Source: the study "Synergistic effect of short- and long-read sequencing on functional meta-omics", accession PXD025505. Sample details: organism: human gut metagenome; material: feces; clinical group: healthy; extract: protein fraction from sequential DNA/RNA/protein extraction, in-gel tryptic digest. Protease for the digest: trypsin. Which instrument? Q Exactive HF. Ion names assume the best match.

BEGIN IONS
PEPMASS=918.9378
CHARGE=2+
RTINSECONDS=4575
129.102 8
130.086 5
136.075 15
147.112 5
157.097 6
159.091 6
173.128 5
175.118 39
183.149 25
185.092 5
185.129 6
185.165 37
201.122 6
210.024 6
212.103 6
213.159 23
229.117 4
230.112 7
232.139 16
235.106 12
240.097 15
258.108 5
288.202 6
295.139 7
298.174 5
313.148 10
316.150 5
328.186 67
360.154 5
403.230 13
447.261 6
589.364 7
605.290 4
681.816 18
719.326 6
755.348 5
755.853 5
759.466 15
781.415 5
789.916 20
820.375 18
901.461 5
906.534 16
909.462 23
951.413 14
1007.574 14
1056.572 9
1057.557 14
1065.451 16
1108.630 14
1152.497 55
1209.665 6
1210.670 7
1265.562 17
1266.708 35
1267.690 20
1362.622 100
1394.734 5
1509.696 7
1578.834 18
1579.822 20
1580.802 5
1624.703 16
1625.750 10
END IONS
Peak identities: 173.13 = internal IS-CO, 175.12 = y1, 185.17 = a2, 201.12 = internal IS, 213.16 = b2, 229.12 = internal ID, 298.17 = internal PIS, 316.15 = internal SDI, 328.19 = b3, 360.15 = internal DFP, 403.23 = y3, 605.29 = y5, 681.82 = y12 2+, 719.33 = y6, 755.35 = y13 2+, 755.85 = y13 2+ isotope, 820.38 = y7, 951.41 = y8, 1065.45 = y9, 1152.50 = y10, 1265.56 = y11, 1362.62 = y12, 1509.70 = y13, 1624.70 = y14
Suggested sequence: VIDFPISNMTNSDIDR (90%)
Modified residues: none | Monoisotopic mass: 1835.8724 Da | Backbone bonds with an ion: 12 of 15 | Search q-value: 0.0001 | Measured neutral mass: 1835.861 Da